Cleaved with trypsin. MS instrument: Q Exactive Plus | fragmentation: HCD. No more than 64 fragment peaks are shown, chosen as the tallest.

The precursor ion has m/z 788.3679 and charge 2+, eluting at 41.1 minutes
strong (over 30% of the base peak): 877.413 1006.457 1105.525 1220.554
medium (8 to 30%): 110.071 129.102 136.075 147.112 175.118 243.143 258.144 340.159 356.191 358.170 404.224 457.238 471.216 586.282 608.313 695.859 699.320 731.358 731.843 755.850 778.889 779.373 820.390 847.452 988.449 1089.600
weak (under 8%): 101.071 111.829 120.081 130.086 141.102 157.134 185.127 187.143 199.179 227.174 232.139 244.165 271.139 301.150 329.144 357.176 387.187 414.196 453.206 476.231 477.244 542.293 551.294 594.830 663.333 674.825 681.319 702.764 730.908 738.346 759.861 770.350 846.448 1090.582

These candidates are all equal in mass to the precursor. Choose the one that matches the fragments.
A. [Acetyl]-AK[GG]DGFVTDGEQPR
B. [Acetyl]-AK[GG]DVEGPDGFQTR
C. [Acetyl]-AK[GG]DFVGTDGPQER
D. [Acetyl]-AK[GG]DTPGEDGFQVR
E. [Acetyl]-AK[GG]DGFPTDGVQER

Answer: B
The b and y ions that match come to 6 for A, 13 for B, 6 for C, 6 for D and 7 for E.

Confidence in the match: good
Peak annotations: 175.118 [y1], 404.224 [y3], 551.294 [y4], 608.313 [y5], 820.390 [y7], 877.413 [y8], 1006.457 [y9], 1105.525 [y10], 1220.554 [y11], 731.843 [y12++], 356.191 [b2], 471.216 [b3], 699.320 [b5], 988.449 [y9-H2O], 453.206 [b3-H2O], 681.319 [b5-H2O], 738.346 [b6-H2O], 779.373 [prec-H2O++], 358.170 [int(K[GG]D)], 457.238 [int(K[GG]DV)], 586.282 [int(K[GG]DVE)], 101.071 [imm. Q], 120.081 [imm. F]